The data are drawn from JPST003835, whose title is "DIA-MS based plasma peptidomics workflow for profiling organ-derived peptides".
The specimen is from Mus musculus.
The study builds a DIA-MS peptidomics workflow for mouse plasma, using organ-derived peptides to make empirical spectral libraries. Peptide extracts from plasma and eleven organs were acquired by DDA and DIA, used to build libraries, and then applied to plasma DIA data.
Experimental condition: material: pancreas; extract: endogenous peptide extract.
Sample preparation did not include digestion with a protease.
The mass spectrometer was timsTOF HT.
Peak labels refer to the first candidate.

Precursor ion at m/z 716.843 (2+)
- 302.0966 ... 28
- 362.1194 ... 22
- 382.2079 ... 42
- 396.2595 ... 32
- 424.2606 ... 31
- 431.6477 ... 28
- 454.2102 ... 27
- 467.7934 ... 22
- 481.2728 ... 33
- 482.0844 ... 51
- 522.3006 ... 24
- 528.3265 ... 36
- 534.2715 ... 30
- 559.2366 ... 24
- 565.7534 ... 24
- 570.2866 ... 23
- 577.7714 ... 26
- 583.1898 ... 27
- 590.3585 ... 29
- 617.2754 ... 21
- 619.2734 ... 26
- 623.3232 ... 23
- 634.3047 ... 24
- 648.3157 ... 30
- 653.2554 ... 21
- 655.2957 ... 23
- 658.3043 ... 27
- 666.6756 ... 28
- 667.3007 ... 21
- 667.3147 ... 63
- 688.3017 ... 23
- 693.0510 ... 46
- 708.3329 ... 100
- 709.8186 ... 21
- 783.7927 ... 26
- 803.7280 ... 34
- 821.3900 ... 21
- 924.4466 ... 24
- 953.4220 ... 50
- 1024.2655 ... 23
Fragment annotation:
382.2079 → int(PNLG)
396.2595 → a4
424.2606 → b4
481.2728 → b5
658.3043 → y12-H2O^2
667.3147 → y12^2
708.3329 → precursor-NH3^2
Matches:
#1 VPNLGPAEQEQNH (confidence 0.90)
Modifications: none; Theoretical neutral mass: 1431.6743 Da; Matched intensity: 27%; Protein match: Zinc transporter ZIP5 (Slc39a5, Q9D856); Location: 25-37